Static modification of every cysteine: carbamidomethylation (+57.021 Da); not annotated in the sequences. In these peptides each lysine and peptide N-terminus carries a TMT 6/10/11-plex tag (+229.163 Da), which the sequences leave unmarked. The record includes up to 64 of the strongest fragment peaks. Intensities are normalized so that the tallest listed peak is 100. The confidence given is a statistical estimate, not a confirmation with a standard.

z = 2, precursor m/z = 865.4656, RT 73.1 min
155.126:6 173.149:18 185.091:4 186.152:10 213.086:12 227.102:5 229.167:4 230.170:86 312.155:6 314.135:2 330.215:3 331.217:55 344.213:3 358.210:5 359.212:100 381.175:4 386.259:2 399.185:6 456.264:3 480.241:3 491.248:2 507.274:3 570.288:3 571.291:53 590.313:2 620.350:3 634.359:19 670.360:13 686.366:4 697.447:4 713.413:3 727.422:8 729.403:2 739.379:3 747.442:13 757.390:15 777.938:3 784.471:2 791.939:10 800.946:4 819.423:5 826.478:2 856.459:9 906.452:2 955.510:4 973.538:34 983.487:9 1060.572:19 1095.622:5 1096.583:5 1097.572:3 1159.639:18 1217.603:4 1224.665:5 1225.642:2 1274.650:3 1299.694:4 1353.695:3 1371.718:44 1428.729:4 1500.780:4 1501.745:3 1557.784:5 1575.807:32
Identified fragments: 634.359 y3; 747.442 y4; 973.538 y6; 1060.572 y7; 1159.639 y8; 1371.718 y10; 686.366 y10 2+; 359.212 b1; 456.264 b2; 571.291 b3; 670.360 b4; 757.390 b5; 983.487 b7; 727.422 b9 2+; 791.939 b10 2+; 1353.695 y10-H2O; 739.379 b5-H2O; 331.217 a1; 856.459 p-H2O 2+; 185.091 int(SP); 213.086 int(PD); 227.102 int(PE); 312.155 int(PDV); 314.135 int(SPE); 399.185 int(PDVS); 697.447 int(PEIK); 230.170 intact tag
Top candidate: EPDVSPEIKEE
Match confidence: 0.50
Competing matches: EPDVSPELKEE, probability 0.50
These differ only by I and L, which have the same mass.
Measured neutral mass: 1728.917 Da

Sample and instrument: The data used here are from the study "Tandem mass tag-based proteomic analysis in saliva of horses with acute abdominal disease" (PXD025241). The biological material was derived from Equus caballus. Experimental condition: material: saliva; mixed conditions: acute abdominal disease and healthy horses with pooled internal standard. Proteins were subjected to digestion with trypsin. Acquired on Q Exactive Plus.